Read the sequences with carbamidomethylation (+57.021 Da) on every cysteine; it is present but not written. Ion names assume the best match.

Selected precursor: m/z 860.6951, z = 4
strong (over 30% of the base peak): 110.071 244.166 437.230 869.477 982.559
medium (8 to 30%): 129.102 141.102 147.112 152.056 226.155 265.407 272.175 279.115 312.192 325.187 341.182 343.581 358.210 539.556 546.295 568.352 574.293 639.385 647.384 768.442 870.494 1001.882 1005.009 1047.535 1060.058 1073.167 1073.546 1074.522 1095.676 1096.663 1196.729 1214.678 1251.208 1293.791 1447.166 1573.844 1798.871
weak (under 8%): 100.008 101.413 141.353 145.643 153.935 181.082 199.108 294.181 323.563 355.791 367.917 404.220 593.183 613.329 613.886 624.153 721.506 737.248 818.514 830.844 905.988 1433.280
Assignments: 147.112 = y1 +K, 244.166 = y2 +P, 358.210 = y3 +N, 568.352 = y5 +PL, 639.385 = y6 +A, 869.477 = y8 +TE, 982.559 = y9 +L, 647.384 = y12^2+ +PTL, 437.230 = b3 +IWH, 574.293 = b4 +H, 129.102 = y1-18, 226.155 = y2-18, 341.182 = y3-17, 272.175 = a2, 546.295 = a4, 199.108 = int PT, 294.181 = int PTL-18, 312.192 = int PTL, 325.187 = int PLN, 110.071 = immonium H
Possible peptides: {"IWHHSFYNELRVAPEEHPTLLTEAPLNPK isolated at M+1": "moderate, 80%", "IWHHSFYN[+0.9840]ELRVAPEEHPTLLTEAPLNPK": "very low, 5%"}
The 1 Da shift has two readings: isotope or deamidation.
Neutral mass: 3438.751 Da (M+1 peak)

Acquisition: The origin of the sample is Homo sapiens. Protease for the digest: trypsin. Spectra were acquired by HCD fragmentation.